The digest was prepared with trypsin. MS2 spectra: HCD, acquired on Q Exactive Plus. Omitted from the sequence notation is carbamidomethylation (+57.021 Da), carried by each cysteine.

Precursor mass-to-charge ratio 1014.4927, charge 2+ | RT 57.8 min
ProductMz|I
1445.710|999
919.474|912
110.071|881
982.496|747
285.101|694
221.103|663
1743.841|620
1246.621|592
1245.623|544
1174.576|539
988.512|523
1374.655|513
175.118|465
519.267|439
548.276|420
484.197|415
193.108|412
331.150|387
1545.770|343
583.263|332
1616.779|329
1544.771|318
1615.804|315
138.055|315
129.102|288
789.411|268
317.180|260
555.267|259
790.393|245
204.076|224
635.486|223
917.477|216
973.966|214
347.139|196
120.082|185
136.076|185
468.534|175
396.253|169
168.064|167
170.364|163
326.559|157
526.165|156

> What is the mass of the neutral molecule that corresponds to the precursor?
2026.971 Da, found by subtracting 1.00728 from the m/z and multiplying the difference by 2.

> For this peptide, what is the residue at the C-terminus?
Arginine, i.e. R.

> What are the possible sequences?
HM[+15.9949]QAVAEAWAQLQGSSAAR
Probability: 0.99

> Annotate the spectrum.
immonium H (110.071), y1 (175.118), b2-CH4SO (221.103), b2 (285.101), int(M[+15.9949]QA) (347.139), b4 (484.197), b5-CH4SO (519.267), y6 (548.276), a5 (555.267), b5 (583.263), y8 (789.411), y9 (917.477), y10 (988.512), y11 (1174.576), y12 (1245.623), y12 iso1 (1246.621), y13 (1374.655), y14 (1445.710), y15 (1544.771), y15 iso1 (1545.770), y16 (1615.804), y17 (1743.841)

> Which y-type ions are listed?
y1, y6, y8, y9, y10, y11, y12, y13, y14, y15, y16 and y17.

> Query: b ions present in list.
b2, b4 and b5.

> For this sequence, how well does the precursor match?
From the calculated m/z, 1014.4894, an error of +3.2 ppm follows.

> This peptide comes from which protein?
Spectrin beta chain, non-erythrocytic 2 (SPTBN2, O15020), residues 1881 to 1899.